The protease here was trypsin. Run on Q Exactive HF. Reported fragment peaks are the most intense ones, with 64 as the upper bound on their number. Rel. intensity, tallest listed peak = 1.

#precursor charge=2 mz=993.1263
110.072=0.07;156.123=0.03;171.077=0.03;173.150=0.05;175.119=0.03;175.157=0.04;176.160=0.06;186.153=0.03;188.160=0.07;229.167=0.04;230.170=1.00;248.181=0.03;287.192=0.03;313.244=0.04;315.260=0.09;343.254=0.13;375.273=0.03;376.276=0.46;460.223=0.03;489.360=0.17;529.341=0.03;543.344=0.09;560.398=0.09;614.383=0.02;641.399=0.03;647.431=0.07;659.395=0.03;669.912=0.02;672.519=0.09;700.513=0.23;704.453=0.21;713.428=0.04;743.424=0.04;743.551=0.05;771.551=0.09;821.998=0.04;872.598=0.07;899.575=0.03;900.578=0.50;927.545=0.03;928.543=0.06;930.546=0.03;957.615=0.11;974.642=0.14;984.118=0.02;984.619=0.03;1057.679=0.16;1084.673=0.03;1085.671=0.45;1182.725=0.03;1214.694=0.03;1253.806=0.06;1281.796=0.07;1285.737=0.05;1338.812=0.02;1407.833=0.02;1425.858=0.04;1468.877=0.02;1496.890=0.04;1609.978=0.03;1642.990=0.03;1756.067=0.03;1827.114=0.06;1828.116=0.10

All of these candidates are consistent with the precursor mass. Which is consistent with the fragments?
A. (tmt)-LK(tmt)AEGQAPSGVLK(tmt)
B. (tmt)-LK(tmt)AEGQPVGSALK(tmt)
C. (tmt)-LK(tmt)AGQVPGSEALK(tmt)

(tmt)-LK(tmt)AEGQPVGSALK(tmt), candidate B.

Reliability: 0.98
Explained peaks: 230.170 = tag ion | 376.276 = y1 | 1085.671 = b6 | 700.513 = b2 | 704.453 = y5 | 489.360 = y2 | 1057.679 = a6 | 343.254 = b1 | 957.615 = b5 | 315.260 = a1 | 771.551 = b3 | 543.344 = b6++ | 672.519 = a2 | 560.398 = y3 | 647.431 = y4 | 1281.796 = b8 | 1253.806 = a8 | 1285.737 = y11 | 743.551 = a3 | 1425.858 = b10 | 821.998 = y12++ | 1496.890 = b11 | 713.428 = b10++ | 1214.694 = y10 | 984.619 = precursor-NH3++ | 1609.978 = b12 | 1642.990 = y12 | 641.399 = b8++ | 1182.725 = b7 | 669.912 = b9++ | 984.118 = precursor-H2O++ | 1407.833 = b10-H2O | 1338.812 = b9